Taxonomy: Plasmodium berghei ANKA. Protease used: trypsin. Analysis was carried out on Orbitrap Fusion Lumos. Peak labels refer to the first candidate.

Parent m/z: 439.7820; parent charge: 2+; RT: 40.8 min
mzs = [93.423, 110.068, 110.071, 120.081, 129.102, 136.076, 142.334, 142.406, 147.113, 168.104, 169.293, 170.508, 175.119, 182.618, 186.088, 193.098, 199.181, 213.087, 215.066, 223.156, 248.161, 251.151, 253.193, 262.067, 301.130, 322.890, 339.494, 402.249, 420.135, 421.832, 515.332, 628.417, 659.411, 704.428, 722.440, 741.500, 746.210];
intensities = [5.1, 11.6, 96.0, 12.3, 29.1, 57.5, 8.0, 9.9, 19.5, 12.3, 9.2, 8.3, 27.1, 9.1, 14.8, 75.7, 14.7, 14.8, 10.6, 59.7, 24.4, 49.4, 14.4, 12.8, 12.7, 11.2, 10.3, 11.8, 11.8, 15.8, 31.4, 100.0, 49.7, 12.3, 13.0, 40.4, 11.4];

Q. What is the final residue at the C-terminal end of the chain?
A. Arginine, symbol R.

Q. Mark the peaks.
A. 110.071 [imm. H], 175.119 [y1], 223.156 [a2], 251.151 [b2], 402.249 [y3], 515.332 [y4], 628.417 [y5], 741.500 [y6]

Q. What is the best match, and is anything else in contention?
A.
1) HLIIINR (0.95)

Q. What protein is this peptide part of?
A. Dynein heavy chain, putative (PBANKA_0416100, A0A509AED0), residues 3785 to 3791.

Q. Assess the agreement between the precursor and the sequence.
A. With a calculated m/z of 439.7822, the error comes to -0.4 ppm.